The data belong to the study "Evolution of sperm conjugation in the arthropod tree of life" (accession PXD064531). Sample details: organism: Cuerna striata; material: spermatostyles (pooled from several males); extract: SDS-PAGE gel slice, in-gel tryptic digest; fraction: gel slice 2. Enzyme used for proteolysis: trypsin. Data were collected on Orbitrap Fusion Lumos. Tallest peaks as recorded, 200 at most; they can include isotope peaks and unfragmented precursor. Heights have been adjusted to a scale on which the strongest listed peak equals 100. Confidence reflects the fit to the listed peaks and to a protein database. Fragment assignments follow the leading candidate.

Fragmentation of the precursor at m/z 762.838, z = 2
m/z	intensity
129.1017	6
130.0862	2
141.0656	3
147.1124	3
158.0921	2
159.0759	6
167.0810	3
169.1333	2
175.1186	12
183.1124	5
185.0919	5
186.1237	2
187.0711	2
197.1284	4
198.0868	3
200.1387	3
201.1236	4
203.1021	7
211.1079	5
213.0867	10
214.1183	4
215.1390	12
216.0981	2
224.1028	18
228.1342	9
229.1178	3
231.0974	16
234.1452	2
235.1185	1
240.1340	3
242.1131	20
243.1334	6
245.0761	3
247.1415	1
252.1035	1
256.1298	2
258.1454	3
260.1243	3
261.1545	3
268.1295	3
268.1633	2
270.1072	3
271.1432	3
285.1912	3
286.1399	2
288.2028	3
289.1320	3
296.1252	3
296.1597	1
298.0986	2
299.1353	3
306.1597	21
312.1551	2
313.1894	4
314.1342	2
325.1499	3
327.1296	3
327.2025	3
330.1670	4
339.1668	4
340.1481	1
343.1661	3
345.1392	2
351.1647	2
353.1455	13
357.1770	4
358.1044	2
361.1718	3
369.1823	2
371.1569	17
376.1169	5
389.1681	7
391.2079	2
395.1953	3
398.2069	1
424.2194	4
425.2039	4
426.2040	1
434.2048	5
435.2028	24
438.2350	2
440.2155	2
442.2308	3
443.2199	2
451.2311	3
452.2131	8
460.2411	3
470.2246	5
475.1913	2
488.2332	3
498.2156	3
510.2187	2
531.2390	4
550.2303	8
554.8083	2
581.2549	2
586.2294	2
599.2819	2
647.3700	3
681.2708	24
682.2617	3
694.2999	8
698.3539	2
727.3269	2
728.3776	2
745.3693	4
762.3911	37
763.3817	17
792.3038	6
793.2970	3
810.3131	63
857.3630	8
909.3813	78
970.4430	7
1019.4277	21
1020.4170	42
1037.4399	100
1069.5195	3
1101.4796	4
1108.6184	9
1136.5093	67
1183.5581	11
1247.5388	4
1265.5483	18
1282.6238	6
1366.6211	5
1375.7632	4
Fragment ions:
141.0656,b2-H2O
158.0921,y1-NH3
159.0759,b2
175.1186,y1
185.0919,internal-TT-H2O
200.1387,internal-VQ-CO
201.1236,internal-EV-CO
203.1021,internal-TT
211.1079,internal-EV-H2O
213.0867,internal-TE-H2O
228.1342,internal-VQ
229.1178,internal-EV
231.0974,internal-TE
242.1131,b3-H2O
245.0761,internal-DE
260.1243,b3
289.1320,y2-NH3
306.1597,y2
312.1551,internal-TEV-H2O
327.2025,internal-VQV
330.1670,internal-TEV
339.1668,internal-EVQ-H2O
357.1770,internal-EVQ
358.1044,internal-EMD-H2O
361.1718,a4
371.1569,b4-H2O
376.1169,internal-EMD
389.1681,b4
435.2028,y3
460.2411,a5
470.2246,b5-H2O
488.2332,b5
510.2187,y8-H2O^2+
550.2303,y4
681.2708,y5
792.3038,y6-H2O
810.3131,y6
909.3813,y7
1019.4277,y8-H2O
1020.4170,y8-NH3
1037.4399,y8
1136.5093,y9
1247.5388,y10-H2O
1265.5483,y10
ID: GTTEVQVEMDEMR, 0.99
Modifications: none
Share of listed intensity explained: 65%
Cleavages seen: 11 of 12
Measured neutral mass: 1523.661 Da